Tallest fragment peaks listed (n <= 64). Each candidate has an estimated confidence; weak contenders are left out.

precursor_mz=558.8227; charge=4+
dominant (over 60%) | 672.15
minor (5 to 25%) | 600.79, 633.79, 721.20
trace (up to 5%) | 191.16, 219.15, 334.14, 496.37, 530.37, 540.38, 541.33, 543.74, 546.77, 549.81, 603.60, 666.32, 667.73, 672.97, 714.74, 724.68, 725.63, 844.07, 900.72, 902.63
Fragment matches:
y17(3+) 672.15
y18(3+) 721.20
y15(3+) 600.79
y16(3+) 633.79
y9(2+) 546.77
a2 191.16
y10(2+) 603.60
b2 219.15
Match: AFDVLTK(+8)DELTILQQAFK(+8)K(+8) (99%)
Modified residues: a heavy SILAC label on K7, a heavy SILAC label on K18 and a heavy SILAC label on K19; Chemical formula: C84[13C]18H166N18[15N]6O30; Error: -0.5 ppm; Intensity explained: 82%; Cleavages seen: 6 of 18; Source protein: MarR family regulatory protein (NWMN_2418, A0A0H3KAK7); Position in protein: 118-136; Measured neutral mass: 2231.262 Da; Stretches of unproven order: L5-E9, T11-K19

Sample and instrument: Derived from Staphylococcus aureus subsp. aureus str. Newman. Recorded for this sample: strain: Newman; material: cells; medium: chemically defined medium without methionine; treatment: methionine addition after methionine deprivation; dose: 10 mM methionine. Digestion protease: trypsin. Fragments were measured at unit resolution, so match them within 0.5 m/z.